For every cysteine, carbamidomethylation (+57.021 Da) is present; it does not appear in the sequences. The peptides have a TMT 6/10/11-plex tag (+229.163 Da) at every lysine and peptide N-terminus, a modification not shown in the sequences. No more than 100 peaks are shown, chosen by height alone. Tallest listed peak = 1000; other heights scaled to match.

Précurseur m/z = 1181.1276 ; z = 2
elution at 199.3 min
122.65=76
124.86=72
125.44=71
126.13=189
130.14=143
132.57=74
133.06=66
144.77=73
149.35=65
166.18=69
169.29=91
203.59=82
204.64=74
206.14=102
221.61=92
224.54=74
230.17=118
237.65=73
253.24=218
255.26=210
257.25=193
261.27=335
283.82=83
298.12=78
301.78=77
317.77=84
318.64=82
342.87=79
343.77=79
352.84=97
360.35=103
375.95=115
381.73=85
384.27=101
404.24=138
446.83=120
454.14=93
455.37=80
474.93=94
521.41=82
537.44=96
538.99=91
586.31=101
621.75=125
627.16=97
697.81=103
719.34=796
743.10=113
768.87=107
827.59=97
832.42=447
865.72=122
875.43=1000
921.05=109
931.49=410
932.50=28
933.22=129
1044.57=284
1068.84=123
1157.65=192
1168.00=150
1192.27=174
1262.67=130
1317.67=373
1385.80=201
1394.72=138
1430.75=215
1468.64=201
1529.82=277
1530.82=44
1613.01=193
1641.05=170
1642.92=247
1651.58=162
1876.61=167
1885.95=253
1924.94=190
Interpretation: SSAEDIVILLTDGQSNLNSR
Estimated confidence: good, 90%
Runners-up: n/a
PTMs: only the fixed ones
Chemical formula: C96[13C]4H170N27[15N]O37
Calculated mass: 2360.2386 Da
Precursor error: +0.9 ppm
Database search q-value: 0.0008
Source protein: Collagen, type VI, alpha (MGAL_10B022863, A0A8B6H779)
Residues: 6359-6378
Taxon: Mytilus galloprovincialis
Stretches of unproven order: S1-S2, A3-D5, L10-D12, G13-R20
Marked peaks:
mz,ion
126.13,tag reporter
130.14,tag reporter
230.17,intact tag
404.24,b2+
719.34,b5+
832.42,b6+
875.43,y8+
931.49,b7+
932.50,b7+ isotope
1044.57,b8+
1157.65,b9+
1317.67,y12+
1430.75,y13+
1529.82,y14+
1530.82,y14+ isotope

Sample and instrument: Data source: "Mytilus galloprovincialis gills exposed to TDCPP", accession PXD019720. Source species: Mytilus galloprovincialis. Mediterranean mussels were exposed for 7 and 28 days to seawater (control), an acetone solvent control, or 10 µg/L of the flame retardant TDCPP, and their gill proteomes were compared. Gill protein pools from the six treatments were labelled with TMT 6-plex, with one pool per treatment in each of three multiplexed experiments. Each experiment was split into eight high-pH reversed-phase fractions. Recorded for this sample: run type: fraction series; material: gills; mixed conditions: control, solvent control (acetone) and TDCPP 10 µg/L at 7 and 28 days; extract: high pH reversed-phase peptide fraction; fraction: fraction 5. Digestion was done with trypsin. Measurements were performed with LTQ Orbitrap Elite as the instrument.